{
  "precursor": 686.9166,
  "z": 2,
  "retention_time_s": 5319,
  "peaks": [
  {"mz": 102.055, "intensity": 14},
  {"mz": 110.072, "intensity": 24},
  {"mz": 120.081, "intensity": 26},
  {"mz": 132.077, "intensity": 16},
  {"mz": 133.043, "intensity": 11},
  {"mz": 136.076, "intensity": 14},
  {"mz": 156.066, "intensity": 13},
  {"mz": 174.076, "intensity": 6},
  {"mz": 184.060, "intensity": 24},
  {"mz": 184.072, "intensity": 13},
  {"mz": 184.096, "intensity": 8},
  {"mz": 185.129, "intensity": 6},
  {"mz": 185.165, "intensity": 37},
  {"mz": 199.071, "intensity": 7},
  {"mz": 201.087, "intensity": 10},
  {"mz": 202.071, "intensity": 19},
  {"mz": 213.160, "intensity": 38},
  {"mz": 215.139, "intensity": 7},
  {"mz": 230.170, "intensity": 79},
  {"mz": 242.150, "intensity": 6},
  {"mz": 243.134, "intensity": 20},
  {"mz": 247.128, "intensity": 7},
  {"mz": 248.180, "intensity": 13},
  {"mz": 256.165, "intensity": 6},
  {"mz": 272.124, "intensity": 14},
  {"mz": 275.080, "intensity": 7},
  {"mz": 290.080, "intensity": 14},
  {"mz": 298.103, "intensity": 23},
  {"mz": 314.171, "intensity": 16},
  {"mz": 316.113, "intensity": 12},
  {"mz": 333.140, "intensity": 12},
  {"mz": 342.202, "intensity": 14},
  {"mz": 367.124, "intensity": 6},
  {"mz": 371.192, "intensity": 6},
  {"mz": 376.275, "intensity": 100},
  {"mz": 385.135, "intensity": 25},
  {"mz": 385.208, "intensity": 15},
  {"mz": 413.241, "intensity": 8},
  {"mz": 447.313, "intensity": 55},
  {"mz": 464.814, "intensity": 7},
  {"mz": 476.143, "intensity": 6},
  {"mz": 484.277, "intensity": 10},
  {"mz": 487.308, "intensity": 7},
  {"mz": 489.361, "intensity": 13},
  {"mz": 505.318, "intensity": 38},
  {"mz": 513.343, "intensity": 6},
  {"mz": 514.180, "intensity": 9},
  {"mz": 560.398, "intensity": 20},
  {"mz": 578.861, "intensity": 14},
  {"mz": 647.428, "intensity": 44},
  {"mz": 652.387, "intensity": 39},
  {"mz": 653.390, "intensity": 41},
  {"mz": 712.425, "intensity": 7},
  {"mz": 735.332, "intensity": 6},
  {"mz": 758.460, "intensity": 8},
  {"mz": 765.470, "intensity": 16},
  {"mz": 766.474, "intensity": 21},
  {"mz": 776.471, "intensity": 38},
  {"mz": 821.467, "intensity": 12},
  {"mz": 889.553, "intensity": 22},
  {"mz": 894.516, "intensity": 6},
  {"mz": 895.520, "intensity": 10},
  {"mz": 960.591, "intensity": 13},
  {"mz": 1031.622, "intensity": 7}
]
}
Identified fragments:
mz,ion
102.055,immonium E
185.165,a2
213.160,b2
230.170,whole tag
256.165,internal AAL
272.124,internal EAA
314.171,internal LEA
342.202,b3
376.275,y1
385.208,internal LEAA
413.241,b4
447.313,y2
484.277,b5
560.398,y3
647.428,y4
758.460,y5-H2O
776.471,y5
889.553,y6
960.591,y7
1031.622,y8
Interpretation: VLEAALESLAK[+229.1629]
ID confidence: 0.99
Other candidates: none
Mods: a TMT 6/10/11-plex tag on K11; Theoretical neutral mass: 1371.8176 Da; Intensity explained: 48%; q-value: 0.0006; Source protein: Histidine-rich glycoprotein (FETUB, A0A8C0NY37); Protein's organism: Canis lupus; Order taken from the database: V1-L2

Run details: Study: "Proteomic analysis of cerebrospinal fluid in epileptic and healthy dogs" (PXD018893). Species: Canis lupus familiaris. Conditions of this sample: material: cerebrospinal fluid. The digest was prepared with trypsin. The mass spectrometer was Q Exactive Plus.